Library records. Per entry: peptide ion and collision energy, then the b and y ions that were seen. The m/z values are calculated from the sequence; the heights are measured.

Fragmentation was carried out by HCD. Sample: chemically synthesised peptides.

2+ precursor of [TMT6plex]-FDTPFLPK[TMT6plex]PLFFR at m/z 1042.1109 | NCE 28
175.119 ... 8% <y1+>, 377.239 ... 16% <b1+>, 492.266 ... 100% <b2+>, 567.355 ... 7% <y7++>, 593.313 ... 42% <b3+>, 679.393 ... 14% <y5+>
745.958 ... 19% <y10++>, 796.482 ... 67% <y11++>, 837.434 ... 13% <b5+>, 853.995 ... 7% <y12++>, 950.518 ... 37% <b6+>, 1133.703 ... 42% <y7+>
1246.787 ... 7% <y8+>, 1393.856 ... 8% <y9+>, 1490.909 ... 35% <y10+>, 1591.956 ... 35% <y11+>, 1706.983 ... 8% <y12+>

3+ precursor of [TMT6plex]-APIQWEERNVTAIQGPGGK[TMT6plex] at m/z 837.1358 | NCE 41
294.189 ... 11% <y4++>, 301.207 ... 100% <b1+>, 376.276 ... 27% <y1+>, 398.260 ... 16% <b2+>, 433.297 ... 20% <y2+>, 443.271 ... 2% <y7++>
490.319 ... 20% <y3+>, 511.344 ... 21% <b3+>, 587.371 ... 59% <y4+>, 620.338 ... 7% <b8++>, 639.403 ... 42% <b4+>, 644.393 ... 78% <y5+>
677.359 ... 3% <b9++>, 713.920 ... 9% <y12++>, 726.893 ... 4% <b10++>, 772.451 ... 16% <y6+>, 777.417 ... 13% <b11++>, 778.441 ... 11% <y13++>
825.482 ... 12% <b5+>, 885.536 ... 10% <y7+>, 933.507 ... 3% <b14++>, 954.525 ... 10% <b6+>, 956.573 ... 6% <y8+>, 1000.032 ... 3% <y16++>
1057.620 ... 7% <y9+>, 1083.567 ... 7% <b7+>, 1105.100 ... 10% <y18++>, 1270.732 ... 3% <y11+>

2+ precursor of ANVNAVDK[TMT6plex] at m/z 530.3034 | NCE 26
186.087 ... 57% <b2+>, 285.156 ... 29% <b3+>, 376.276 ... 23% <y1+>, 399.199 ... 12% <b4+>, 437.763 ... 9% <y6++>, 470.236 ... 28% <b5+>
491.303 ... 100% <y2+>, 494.785 ... 3% <y7++>, 569.304 ... 10% <b6+>, 590.371 ... 81% <y3+>, 661.408 ... 42% <y4+>, 775.451 ... 58% <y5+>
874.520 ... 6% <y6+>

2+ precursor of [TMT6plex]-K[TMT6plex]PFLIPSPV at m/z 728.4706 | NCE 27
215.139 ... 81% <y2+>, 302.171 ... 6% <y3+>, 399.224 ... 60% <y4+>, 472.820 ... 14% <b4++>, 512.308 ... 4% <y5+>, 529.362 ... 100% <b5++>
577.889 ... 6% <b6++>, 587.428 ... 13% <b1+>, 621.405 ... 51% <b7++>, 831.549 ... 1% <b3+>, 869.513 ... 2% <y8+>, 944.633 ... 6% <b4+>
1057.717 ... 42% <b5+>, 1241.802 ... 7% <b7+>

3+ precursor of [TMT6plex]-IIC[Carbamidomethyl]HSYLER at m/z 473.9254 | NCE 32
175.119 ... 44% <y1+>, 304.162 ... 6% <y2+>, 343.254 ... 27% <b1+>, 377.218 ... 20% <b4++>, 402.704 ... 10% <y6++>, 417.246 ... 21% <y3+>
420.734 ... 29% <b5++>, 456.338 ... 52% <b2+>, 482.719 ... 5% <y7++>, 502.265 ... 6% <b6++>, 580.309 ... 51% <y4+>, 616.369 ... 76% <b3+>
623.329 ... 6% <b8++>, 667.341 ... 100% <y5+>, 753.428 ... 5% <b4+>, 804.400 ... 16% <y6+>, 964.431 ... 4% <y7+>

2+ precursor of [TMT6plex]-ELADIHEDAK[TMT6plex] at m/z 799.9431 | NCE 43
359.213 ... 49% <b1+>, 376.276 ... 15% <y1+>, 414.724 ... 2% <y5++>, 447.313 ... 46% <y2+>, 472.297 ... 23% <b2+>, 543.334 ... 15% <b3+>
562.340 ... 14% <y3+>, 658.361 ... 100% <b4+>, 691.382 ... 14% <y4+>, 771.445 ... 16% <b5+>, 828.441 ... 12% <y5+>, 908.504 ... 5% <b6+>
941.525 ... 6% <y6+>, 1037.547 ... 2% <b7+>, 1056.552 ... 2% <y7+>, 1152.573 ... 4% <b8+>, 1240.673 ... 1% <y9+>

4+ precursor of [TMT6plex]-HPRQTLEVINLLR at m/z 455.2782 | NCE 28
175.119 ... 5% <y1+>, 283.835 ... 2% <b5+++>, 288.203 ... 8% <y2+>, 314.711 ... 2% <y5++>, 321.529 ... 1% <b6+++>, 364.543 ... 9% <b7+++>
367.229 ... 2% <b1+>, 397.566 ... 1% <b8+++>, 401.287 ... 12% <y3+>, 425.248 ... 7% <b5++>, 481.790 ... 10% <b6++>, 515.330 ... 52% <y4+>
546.312 ... 100% <b7++>, 595.846 ... 77% <b8++>, 628.414 ... 12% <y5+>, 652.388 ... 7% <b9++>, 709.409 ... 4% <b10++>, 727.482 ... 2% <y6+>

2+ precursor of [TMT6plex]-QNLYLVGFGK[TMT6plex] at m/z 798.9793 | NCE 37
358.229 ... 52% <b1+>, 376.276 ... 53% <y1+>, 433.297 ... 46% <y2+>, 472.272 ... 74% <b2+>, 580.366 ... 25% <y3+>, 585.356 ... 82% <b3+>
637.387 ... 100% <y4+>, 736.456 ... 65% <y5+>, 748.419 ... 95% <b4+>, 849.540 ... 43% <y6+>, 861.503 ... 78% <b5+>, 960.572 ... 44% <b6+>
1012.603 ... 40% <y7+>, 1017.593 ... 18% <b7+>, 1125.687 ... 7% <y8+>, 1164.661 ... 7% <b8+>, 1221.683 ... 8% <b9+>, 1239.730 ... 19% <y9+>

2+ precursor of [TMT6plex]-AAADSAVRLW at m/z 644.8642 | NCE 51
205.097 ... 17% <y1+>, 301.207 ... 51% <b1+>, 318.181 ... 7% <y2+>, 372.244 ... 41% <b2+>, 443.282 ... 28% <b3+>, 474.282 ... 5% <y3+>
558.308 ... 100% <b4+>, 573.351 ... 1% <y4+>, 645.341 ... 59% <b5+>, 716.378 ... 21% <b6+>, 731.420 ... 14% <y6+>, 815.446 ... 4% <b7+>

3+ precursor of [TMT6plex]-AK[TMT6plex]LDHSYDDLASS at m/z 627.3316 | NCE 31
106.050 ... 9% <y1+>, 193.082 ... 40% <y2+>, 264.119 ... 4% <y3+>, 443.792 ... 22% <b4++>, 512.321 ... 16% <b5++>, 555.837 ... 13% <b6++>
637.369 ... 7% <b7++>, 694.882 ... 15% <b8++>, 752.396 ... 100% <b9++>, 808.938 ... 31% <b10++>, 844.456 ... 22% <b11++>, 886.576 ... 5% <b4+>

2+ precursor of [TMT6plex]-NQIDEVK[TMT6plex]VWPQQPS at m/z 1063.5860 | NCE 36
106.050 ... 7% <y1+>, 203.103 ... 18% <y2+>, 331.161 ... 7% <y3+>, 344.213 ... 22% <b1+>, 459.220 ... 2% <y4+>, 472.272 ... 30% <b2+>
556.273 ... 19% <y5+>, 585.356 ... 17% <b3+>, 643.379 ... 79% <b7++>, 692.914 ... 97% <b8++>, 700.383 ... 45% <b4+>, 742.352 ... 10% <y6+>
785.953 ... 100% <b9++>, 829.425 ... 26% <b5+>, 834.480 ... 6% <b10++>, 898.509 ... 36% <b11++>, 928.494 ... 20% <b6+>, 962.538 ... 29% <b12++>
1198.678 ... 3% <y8+>, 1285.752 ... 24% <b7+>, 1297.747 ... 1% <y9+>, 1384.820 ... 18% <b8+>, 1570.899 ... 6% <b9+>

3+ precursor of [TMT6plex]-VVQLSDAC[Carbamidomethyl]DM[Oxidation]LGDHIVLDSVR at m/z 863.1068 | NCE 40
175.119 ... 49% <y1+>, 274.187 ... 7% <y2+>, 329.239 ... 63% <b1+>, 361.219 ... 90% <y3+>, 428.307 ... 53% <b2+>, 469.775 ... 6% <y8++>
476.246 ... 16% <y4+>, 555.799 ... 2% <y10++>, 556.366 ... 100% <b3+>, 589.330 ... 28% <y5+>, 612.341 ... 3% <y11++>, 669.450 ... 38% <b4+>
685.858 ... 1% <y12++>, 688.399 ... 68% <y6+>, 756.482 ... 20% <b5+>, 801.483 ... 38% <y7+>, 871.509 ... 66% <b6+>, 893.919 ... 1% <b14++>
938.542 ... 44% <y8+>, 942.546 ... 26% <b7+>, 1053.569 ... 7% <y9+>, 1102.576 ... 4% <b8+>, 1110.590 ... 26% <y10+>, 1217.603 ... 19% <b9+>
1223.674 ... 8% <y11+>

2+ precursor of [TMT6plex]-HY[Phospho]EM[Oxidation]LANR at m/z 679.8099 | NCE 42
175.119 ... 100% <y1+>, 289.162 ... 31% <y2+>, 360.199 ... 46% <y3+>, 367.229 ... 57% <b1+>, 443.672 ... 41% <b4++>, 473.283 ... 26% <y4+>
610.259 ... 17% <b2+>, 739.301 ... 46% <b3+>, 886.337 ... 10% <b4+>